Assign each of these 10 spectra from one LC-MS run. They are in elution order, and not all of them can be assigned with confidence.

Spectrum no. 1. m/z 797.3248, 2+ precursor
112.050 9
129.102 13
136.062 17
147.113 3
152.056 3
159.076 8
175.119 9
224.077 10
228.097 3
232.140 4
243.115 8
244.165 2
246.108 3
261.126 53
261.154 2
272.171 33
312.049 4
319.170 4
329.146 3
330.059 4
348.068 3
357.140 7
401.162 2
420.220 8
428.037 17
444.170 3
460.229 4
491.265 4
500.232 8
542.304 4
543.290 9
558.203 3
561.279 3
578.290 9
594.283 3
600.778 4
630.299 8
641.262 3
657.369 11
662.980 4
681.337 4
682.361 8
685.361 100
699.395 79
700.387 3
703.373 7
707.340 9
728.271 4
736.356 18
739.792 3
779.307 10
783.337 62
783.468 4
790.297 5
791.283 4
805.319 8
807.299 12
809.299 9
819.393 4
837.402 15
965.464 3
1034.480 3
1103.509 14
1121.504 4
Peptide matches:
#1 TGSES(+79.97)SQTGTSATSGR | 55%
#2 TGSESS(+79.97)QTGTSATSGR | 40%
Localization is not certain.
Neutral mass: 1592.635 Da
What each peak is, taking the likeliest candidate:
159.076	b2
175.119	y1
228.097	b3-H2O
232.140	y2
246.108	b3
319.170	y3
357.140	b4-H2O
420.220	y4
444.170	b5-H3PO4
578.290	y6
736.356	y8
819.393	y9-H2O
837.402	y9
965.464	y10
1034.480	y11-H2O

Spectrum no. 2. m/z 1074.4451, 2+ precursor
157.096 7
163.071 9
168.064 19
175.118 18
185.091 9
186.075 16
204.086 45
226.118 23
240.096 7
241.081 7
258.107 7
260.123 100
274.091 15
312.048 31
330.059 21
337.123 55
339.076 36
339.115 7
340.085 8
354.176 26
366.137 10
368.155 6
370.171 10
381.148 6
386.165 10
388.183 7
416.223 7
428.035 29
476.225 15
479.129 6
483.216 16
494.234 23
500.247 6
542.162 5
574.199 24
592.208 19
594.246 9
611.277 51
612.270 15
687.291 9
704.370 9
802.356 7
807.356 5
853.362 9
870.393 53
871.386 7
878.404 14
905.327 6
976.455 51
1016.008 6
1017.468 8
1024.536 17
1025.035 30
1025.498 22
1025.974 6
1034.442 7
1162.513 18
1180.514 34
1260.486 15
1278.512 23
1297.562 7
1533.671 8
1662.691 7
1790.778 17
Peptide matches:
#1 SS(+79.97)HSLPSEASSQPQQEQPSG | 50%
#2 S(+79.97)SHSLPSEASSQPQQEQPSG | 35%
#3 SSHS(+79.97)LPSEASSQPQQEQPSG | 10%
Localization is not certain.
From protein: Synaptojanin-1 (SYNJ1, A0A5F7ZPS5)
Residues: 1292-1311
Neutral mass: 2146.876 Da
What each peak is, taking the likeliest candidate:
163.071	y2
260.123	y3
354.176	QPQ internal
368.155	QQE-H2O internal
370.171	y4-H2O
381.148	b4-H3PO4
386.165	QQE internal
388.183	y4
479.129	b4
483.216	b10-H3PO4++
494.234	b5-H3PO4
574.199	b5-H2O
592.208	b5
611.277	PQQEQ internal
807.356	b8-H3PO4
853.362	y8-NH3
870.393	y8
878.404	b9-H3PO4
905.327	b8
1180.514	b12-H3PO4
1260.486	b12-H2O
1278.512	b12
1533.671	b15-H3PO4
1790.778	b17-H3PO4

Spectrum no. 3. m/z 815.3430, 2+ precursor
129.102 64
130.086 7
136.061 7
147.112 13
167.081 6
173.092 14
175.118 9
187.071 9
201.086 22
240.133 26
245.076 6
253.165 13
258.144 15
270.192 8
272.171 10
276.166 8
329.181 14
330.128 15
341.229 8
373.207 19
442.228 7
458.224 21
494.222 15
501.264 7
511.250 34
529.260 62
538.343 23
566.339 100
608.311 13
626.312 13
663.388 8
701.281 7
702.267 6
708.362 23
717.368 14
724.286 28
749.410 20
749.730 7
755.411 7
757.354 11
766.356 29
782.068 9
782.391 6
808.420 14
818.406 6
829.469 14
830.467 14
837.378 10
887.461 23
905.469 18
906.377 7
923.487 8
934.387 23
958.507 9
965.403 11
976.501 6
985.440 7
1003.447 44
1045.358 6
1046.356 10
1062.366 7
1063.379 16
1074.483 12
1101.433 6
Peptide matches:
#1 AEEKAPSLPS(+79.97)S(+79.97)PEK | 50%
#2 AEEKAPS(+79.97)LPSS(+79.97)PEK | 40%
#3 AEEKAPS(+79.97)LPS(+79.97)SPEK | 5%
Localization is not certain.
Neutral mass: 1628.671 Da
What each peak is, taking the likeliest candidate:
129.102	y1-H2O
130.086	y1-NH3
147.112	y1
173.092	a2
201.086	b2
258.144	y2-H2O
329.181	EKA internal
330.128	b3
373.207	y3
442.228	y4-H3PO4
458.224	b4
501.264	a5
511.250	b5-H2O
529.260	b5
626.312	b6
766.356	precursor-H3PO4++
808.420	b8-H2O
905.469	b9-H2O
923.487	b9
1003.447	y9-H3PO4
1074.483	y10-H3PO4
1101.433	y9

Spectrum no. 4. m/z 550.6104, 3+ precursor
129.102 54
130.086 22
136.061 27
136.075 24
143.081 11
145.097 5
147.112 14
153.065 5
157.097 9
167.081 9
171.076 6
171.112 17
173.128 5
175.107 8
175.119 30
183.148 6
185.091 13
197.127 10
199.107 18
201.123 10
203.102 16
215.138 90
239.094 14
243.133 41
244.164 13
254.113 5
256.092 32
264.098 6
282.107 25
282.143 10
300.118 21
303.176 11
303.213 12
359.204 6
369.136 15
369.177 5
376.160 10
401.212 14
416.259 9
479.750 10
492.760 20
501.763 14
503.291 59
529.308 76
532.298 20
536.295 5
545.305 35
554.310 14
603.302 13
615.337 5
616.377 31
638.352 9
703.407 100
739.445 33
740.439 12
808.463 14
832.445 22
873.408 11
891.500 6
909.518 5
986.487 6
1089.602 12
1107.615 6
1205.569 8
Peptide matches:
#1 LETTPTTS(+79.97)PLPERK | 95%
Mods: phosphorylation on S8
Formula: C68H117N18O27P
Neutral mass: 1648.809 Da
What each peak is:
129.102	y1-H2O
130.086	y1-NH3
147.112	y1
215.138	a2
243.133	b2
303.213	y2
529.308	y4
554.310	y10-H3PO4++
603.302	y10++
739.445	y6
808.463	y7-H3PO4
909.518	y8-H3PO4
1107.615	y10-H3PO4

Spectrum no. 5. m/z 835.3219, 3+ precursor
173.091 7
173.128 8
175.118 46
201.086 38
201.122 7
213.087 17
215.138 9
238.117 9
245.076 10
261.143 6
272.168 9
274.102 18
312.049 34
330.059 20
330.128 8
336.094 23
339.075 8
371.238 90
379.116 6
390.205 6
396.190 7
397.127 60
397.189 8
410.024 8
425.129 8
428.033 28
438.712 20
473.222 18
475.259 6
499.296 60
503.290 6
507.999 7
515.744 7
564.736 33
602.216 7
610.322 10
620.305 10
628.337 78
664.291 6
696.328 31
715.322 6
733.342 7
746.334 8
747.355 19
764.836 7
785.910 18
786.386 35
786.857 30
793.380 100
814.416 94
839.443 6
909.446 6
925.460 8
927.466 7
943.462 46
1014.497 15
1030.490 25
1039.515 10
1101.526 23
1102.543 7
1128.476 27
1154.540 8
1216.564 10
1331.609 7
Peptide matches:
#1 SADC(+57.02)S(+79.97)VQTDDEDSAEWEQPVR | 70%
#2 SADC(+57.02)SVQT(+79.97)DDEDSAEWEQPVR | 20%
Localization is not certain.
Neutral mass: 2502.944 Da
What each peak is, taking the likeliest candidate:
175.118	y1
274.102	b3
371.238	y3
499.296	y4
602.216	b6-H3PO4
610.322	y5-H2O
628.337	y5
664.291	y11-H2O++
814.416	y6
943.462	y7
1014.497	y8
1101.526	y9
1216.564	y10

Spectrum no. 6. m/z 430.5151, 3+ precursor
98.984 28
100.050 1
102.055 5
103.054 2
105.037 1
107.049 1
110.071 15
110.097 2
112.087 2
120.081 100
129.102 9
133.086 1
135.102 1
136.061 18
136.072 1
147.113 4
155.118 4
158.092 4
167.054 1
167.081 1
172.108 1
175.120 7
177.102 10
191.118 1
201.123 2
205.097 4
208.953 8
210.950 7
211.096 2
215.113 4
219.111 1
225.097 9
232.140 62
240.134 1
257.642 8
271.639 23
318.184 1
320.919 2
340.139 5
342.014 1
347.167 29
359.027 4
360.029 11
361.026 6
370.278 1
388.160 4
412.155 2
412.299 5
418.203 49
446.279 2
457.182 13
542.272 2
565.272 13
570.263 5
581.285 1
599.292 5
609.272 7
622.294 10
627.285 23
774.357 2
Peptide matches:
#1 HSYS(+79.97)LGFADGR | 99%
Mods: phosphorylation on S4
Formula: C53H77N16O20P
Neutral mass: 1288.523 Da
What each peak is:
110.071	Imm-H
112.087	Imm-R-NH3
120.081	Imm-F
158.092	y1-NH3
175.120	y1
177.102	GF-CO internal
191.118	FA-CO internal
205.097	GF internal
215.113	y2-NH3
219.111	FA internal
225.097	b2
232.140	y2
347.167	y3
388.160	b3
418.203	y4
457.182	b4-H3PO4
565.272	y5
570.263	b5-H3PO4
622.294	y6
627.285	b6-H3PO4
774.357	b7-H3PO4

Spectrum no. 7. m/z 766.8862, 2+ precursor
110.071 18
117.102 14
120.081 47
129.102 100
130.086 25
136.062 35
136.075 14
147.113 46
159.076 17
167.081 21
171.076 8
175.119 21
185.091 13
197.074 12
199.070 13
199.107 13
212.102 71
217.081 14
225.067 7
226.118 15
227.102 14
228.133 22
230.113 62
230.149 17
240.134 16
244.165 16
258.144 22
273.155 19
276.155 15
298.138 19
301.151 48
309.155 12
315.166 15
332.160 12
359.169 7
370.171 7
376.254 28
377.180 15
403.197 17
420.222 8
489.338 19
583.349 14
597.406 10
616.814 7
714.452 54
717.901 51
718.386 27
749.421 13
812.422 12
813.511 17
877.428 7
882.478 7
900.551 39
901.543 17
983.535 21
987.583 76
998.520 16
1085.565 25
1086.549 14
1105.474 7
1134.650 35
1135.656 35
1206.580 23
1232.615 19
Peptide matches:
#1 ASAAFSSVGS(+79.97)VITKK | 99%
Mods: phosphorylation on S10
Formula: C64H110N17O24P
Neutral mass: 1531.758 Da
What each peak is:
120.081	Imm-F
129.102	y1-H2O
130.086	y1-NH3
147.113	y1
159.076	b2
212.102	b3-H2O
230.113	b3
230.149	TK internal
273.155	a4
301.151	b4
376.254	y3
377.180	SAAF internal
489.338	y4
616.814	y11++
714.452	y7-H3PO4
717.901	precursor-H3PO4++
812.422	y7
813.511	y8-H3PO4
900.551	y9-H3PO4
987.583	y10-H3PO4
998.520	y9
1085.565	y10
1134.650	y11-H3PO4
1135.656	y11-H3PO4 isotope
1232.615	y11

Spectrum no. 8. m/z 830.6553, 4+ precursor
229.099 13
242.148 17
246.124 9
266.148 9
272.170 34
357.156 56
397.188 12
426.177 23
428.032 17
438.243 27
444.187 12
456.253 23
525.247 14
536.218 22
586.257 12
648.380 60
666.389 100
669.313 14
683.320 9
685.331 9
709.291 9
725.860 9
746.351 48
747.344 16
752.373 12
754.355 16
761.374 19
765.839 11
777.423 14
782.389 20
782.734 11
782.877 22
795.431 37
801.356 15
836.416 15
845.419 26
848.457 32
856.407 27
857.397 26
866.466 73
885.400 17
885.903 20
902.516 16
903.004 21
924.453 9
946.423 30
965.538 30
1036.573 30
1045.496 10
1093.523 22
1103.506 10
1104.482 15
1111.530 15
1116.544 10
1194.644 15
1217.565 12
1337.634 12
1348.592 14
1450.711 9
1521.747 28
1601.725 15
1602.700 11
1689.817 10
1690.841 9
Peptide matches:
#1 LAGAEEERPGTPELAPAPMQS(+79.97)AAVAEPLPSPR | 55%
#2 LAGAEEERPGTPELAPAPMQSAAVAEPLPS(+79.97)PR | 30%
Localization is not certain.
From protein: SH3 and multiple ankyrin repeat domains protein 3 (SHANK3, F7G443)
Residues: 1223-1254
Neutral mass: 3318.592 Da
What each peak is, taking the likeliest candidate:
229.099	PM internal
242.148	b3
266.148	PAP internal
272.170	y2
357.156	PMQ internal
397.188	PAPM internal
438.243	y4-H2O
456.253	y4
525.247	PAPMQ internal
648.380	y6-H2O
666.389	y6
669.313	b13++
725.860	b14++
752.373	b15-H2O++
761.374	b15++
777.423	y7-H2O
795.431	y7
836.416	b17-H2O++
845.419	b17++
848.457	y8-H2O
856.407	b8
866.466	y8
965.538	y9
1036.573	y10
1093.523	b11-H2O
1111.530	b11
1337.634	b13
1450.711	b14
1521.747	b15
1689.817	b17

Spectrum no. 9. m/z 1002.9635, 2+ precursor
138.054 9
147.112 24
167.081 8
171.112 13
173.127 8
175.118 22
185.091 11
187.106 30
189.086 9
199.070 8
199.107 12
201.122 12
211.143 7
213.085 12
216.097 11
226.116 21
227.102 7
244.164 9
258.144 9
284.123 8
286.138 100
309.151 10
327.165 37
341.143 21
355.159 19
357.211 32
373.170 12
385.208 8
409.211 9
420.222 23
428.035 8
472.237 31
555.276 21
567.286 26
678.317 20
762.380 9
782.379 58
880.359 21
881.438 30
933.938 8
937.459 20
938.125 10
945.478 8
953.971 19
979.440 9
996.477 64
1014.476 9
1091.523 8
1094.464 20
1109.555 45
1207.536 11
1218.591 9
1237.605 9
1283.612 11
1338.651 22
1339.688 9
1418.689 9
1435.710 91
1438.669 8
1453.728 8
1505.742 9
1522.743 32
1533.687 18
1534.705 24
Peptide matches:
#1 LGDVSPTQIDVSQFGS(+79.97)FK | 90%
Mods: phosphorylation on S16
Formula: C86H134N21O32P
Neutral mass: 2003.912 Da
What each peak is:
147.112	y1
167.081	SP-H2O internal
171.112	b2
185.091	SP internal
187.106	VS internal
199.107	PT internal
216.097	SQ internal
258.144	a3
286.138	b3
327.165	PTQ internal
357.211	a4
385.208	b4
420.222	y4-H3PO4
472.237	b5
555.276	y10-H3PO4++
567.286	y5-H3PO4
782.379	y7-H3PO4
880.359	y7
881.438	y8-H3PO4
953.971	precursor-H3PO4++
979.440	y8
996.477	y9-H3PO4
1094.464	y9
1109.555	y10-H3PO4
1207.536	y10
1237.605	y11-H3PO4
1338.651	y12-H3PO4
1435.710	y13-H3PO4
1522.743	y14-H3PO4
1533.687	y13

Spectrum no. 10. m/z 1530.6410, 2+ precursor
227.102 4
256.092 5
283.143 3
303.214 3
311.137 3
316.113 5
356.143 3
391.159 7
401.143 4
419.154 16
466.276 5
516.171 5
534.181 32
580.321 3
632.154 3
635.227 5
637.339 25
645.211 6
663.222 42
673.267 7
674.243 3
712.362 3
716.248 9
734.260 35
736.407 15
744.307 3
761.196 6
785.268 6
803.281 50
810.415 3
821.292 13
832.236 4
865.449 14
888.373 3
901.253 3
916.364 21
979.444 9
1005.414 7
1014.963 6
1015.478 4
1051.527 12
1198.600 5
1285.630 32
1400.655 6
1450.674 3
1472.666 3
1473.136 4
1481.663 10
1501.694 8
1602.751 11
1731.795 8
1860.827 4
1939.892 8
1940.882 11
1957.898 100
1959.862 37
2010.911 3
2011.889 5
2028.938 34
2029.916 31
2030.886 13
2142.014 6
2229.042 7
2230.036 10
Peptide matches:
#1 (+42.01)-SGS(+79.97)YDEASLAPEETTDSFWEVGNYKR | 80%
#2 (+42.01)-S(+79.97)GSYDEASLAPEETTDSFWEVGNYKR | 20%
Localization is not certain.
From protein: Protein kinase C and casein kinase substrate in neurons protein 1 (PACSIN1, G7MRS0)
Residues: 2-27
Neutral mass: 3059.267 Da
What each peak is, taking the likeliest candidate:
227.102	PE internal
256.092	b3-H3PO4
303.214	y2
316.113	DEA internal
356.143	PEE internal
419.154	b4-H3PO4
466.276	y3
534.181	b5-H3PO4
580.321	y4
632.154	b5
637.339	y5
663.222	b6-H3PO4
673.267	PEETTD internal
734.260	b7-H3PO4
736.407	y6
761.196	b6
821.292	b8-H3PO4
832.236	b7
865.449	y7
901.253	b8-H2O
979.444	y16++
1005.414	b10-H3PO4
1014.963	y17++
1051.527	y8
1198.600	y9
1285.630	y10
1400.655	y11
1481.663	precursor-H3PO4++
1501.694	y12
1602.751	y13
1731.795	y14
1860.827	y15
1939.892	y16-H2O
1940.882	y16-NH3
1957.898	y16
2010.911	y17-H2O
2011.889	y17-NH3
2028.938	y17
2142.014	y18
2229.042	y19
2230.036	y19 isotope

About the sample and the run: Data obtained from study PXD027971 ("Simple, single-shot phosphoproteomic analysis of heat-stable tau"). Organisms in this study: Macaca mulatta and Rattus norvegicus. Recorded for this sample: material: dorsolateral prefrontal cortex; time: 25.3 years of age; age group: aged; extract: heat-stable fraction, TiO2 phosphopeptide enrichment. Proteins were proteolysed with trypsin. Instrument of acquisition: Q Exactive.